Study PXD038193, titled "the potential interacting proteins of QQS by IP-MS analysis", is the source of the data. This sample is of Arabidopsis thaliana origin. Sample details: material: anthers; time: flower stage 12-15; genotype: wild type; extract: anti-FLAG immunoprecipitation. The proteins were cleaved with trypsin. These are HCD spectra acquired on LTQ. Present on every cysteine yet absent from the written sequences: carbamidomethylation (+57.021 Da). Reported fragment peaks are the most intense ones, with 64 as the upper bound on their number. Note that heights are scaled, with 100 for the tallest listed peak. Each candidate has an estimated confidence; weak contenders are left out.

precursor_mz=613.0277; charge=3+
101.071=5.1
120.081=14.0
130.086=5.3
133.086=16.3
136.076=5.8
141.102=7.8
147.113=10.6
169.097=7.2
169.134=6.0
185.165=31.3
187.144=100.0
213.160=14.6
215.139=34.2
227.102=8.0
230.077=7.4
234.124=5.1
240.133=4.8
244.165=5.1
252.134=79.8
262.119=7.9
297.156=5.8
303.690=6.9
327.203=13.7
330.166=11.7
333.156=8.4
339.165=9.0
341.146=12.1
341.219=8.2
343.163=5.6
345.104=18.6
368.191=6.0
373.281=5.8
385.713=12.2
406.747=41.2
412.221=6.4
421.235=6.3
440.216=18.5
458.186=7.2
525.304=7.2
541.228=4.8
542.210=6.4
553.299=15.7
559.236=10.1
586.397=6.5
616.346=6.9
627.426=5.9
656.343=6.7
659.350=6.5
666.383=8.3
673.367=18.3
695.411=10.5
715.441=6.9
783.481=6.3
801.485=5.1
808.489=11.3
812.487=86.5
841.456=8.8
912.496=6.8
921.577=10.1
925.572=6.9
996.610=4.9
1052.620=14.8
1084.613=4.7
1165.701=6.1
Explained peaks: 187.144: y3(2+); 812.487: y7; 406.747: y7(2+); 185.165: a2; 440.216: internal-PENV; 673.367: b7; 553.299: internal-PENVL; 213.160: b2; 120.081: immonium F; 327.203: b3; 341.146: internal-PEN; 147.113: y1; 841.456: b9; 333.156: internal-NFA; 666.383: internal-PENVLL; 227.102: internal-PE; 262.119: internal-NF; 141.102: internal-PA-CO; 169.097: internal-PA; 925.572: y8; 616.346: b6; 715.441: y6; 912.496: b10; 656.343: b7-NH3; 586.397: y5; 373.281: y3; 297.156: internal-AAGP; 343.163: internal-ENV; 130.086: y1-NH3; 234.124: internal-NF-CO; 996.610: y9; 240.133: internal-PAA
Candidate peptides:
1. VINFAAGPAALPENVLLK - confident, 99%
PTMs: none
Molecular formula: C86H141N21O23
Monoisotopic mass: 1836.0509 Da
Precursor error: +5.6 ppm
Bond coverage: 11 of 17
Stretches of unproven order: V1-I2, F4-A6, P8-A9, N14-V15